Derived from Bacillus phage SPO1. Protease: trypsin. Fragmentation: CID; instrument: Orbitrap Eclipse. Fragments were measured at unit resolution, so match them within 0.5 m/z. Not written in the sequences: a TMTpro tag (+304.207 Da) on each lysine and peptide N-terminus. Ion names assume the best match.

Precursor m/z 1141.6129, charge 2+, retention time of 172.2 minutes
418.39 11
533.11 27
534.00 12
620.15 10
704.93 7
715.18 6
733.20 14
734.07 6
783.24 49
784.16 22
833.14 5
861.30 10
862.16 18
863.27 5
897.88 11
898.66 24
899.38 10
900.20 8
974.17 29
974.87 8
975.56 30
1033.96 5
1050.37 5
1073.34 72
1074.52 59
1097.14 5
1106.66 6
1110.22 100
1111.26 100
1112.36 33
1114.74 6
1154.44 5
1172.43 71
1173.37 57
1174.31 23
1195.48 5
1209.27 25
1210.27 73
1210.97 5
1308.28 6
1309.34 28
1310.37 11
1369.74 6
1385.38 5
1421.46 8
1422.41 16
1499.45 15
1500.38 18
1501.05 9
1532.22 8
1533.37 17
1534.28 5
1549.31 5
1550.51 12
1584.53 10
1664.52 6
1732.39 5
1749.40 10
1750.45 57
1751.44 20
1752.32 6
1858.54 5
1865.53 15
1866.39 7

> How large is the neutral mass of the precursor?
M = (m/z − 1.00728) × 2 = 2281.211 Da.

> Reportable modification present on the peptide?
No, none to report.

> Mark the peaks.
mz,ion
533.11,b2
534.00,b2 13C
620.15,b3
715.18,b4-H2O
733.20,b4
734.07,b4 13C
783.24,y7
784.16,y7 13C
833.14,a5
861.30,b5
974.17,b6
1073.34,b7
1074.52,b7 13C
1110.22,y10
1154.44,b8-H2O
1172.43,b8
1173.37,b8 13C
1209.27,y11
1308.28,y12
1421.46,y13
1499.45,b11
1749.40,y16

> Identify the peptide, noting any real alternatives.
LDSIQLVVPDDSGTISYR (confidence 99%)